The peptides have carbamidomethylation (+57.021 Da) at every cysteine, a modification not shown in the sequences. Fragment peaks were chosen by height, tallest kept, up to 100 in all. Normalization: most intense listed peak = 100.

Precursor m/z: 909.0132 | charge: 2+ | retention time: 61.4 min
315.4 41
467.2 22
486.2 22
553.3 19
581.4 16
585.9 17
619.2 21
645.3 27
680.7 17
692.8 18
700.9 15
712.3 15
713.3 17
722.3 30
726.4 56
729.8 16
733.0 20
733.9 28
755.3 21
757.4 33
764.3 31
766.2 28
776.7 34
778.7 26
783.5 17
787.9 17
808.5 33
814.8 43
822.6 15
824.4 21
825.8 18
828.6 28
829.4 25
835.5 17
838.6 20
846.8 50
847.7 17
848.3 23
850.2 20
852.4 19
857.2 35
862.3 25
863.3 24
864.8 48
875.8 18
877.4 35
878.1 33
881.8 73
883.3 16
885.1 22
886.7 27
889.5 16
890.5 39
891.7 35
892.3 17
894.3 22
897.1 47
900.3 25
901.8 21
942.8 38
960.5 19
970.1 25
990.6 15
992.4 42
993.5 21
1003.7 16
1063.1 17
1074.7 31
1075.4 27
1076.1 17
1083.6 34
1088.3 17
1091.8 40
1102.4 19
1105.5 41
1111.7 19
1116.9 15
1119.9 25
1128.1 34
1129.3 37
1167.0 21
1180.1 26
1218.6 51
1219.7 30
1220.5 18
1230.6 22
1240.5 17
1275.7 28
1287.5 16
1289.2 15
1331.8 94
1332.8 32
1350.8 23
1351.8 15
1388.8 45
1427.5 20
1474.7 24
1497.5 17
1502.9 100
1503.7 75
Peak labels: 315.4 y3, 467.2 b3, 486.2 y5, 581.4 y6-H2O, 764.3 b6, 835.5 y15++ or a7, 992.4 b8, 993.5 b8 isotope, 1105.5 b9, 1218.6 b10, 1219.7 b10 isotope, 1331.8 b11, 1332.8 b11 isotope, 1350.8 y13, 1351.8 y13 isotope, 1388.8 b12, 1502.9 b13, 1503.7 b13 isotope
Peptide: FYRPAEVELLIGNPAK
Conf.: very high
Elemental formula: C85H133N21O23 | Calculated monoisotopic mass: 1815.9883 Da | Share of listed intensity explained: 26% | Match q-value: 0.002 | Precursor neutral mass: 1816.012 Da | Residues whose order the peaks leave open: F1-R3, P4-E6, V7-E8, P14-K16

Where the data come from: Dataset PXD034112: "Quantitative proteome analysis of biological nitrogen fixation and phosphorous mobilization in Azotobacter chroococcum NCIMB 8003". The sample: organism: Azotobacter chroococcum; strain: NCIMB 8003; material: cells. Peptides were produced with trypsin as the protease. Mass spectrometer: Orbitrap Fusion. Fragmentation method: CID. MS2 resolution: low (0.5 m/z tolerance).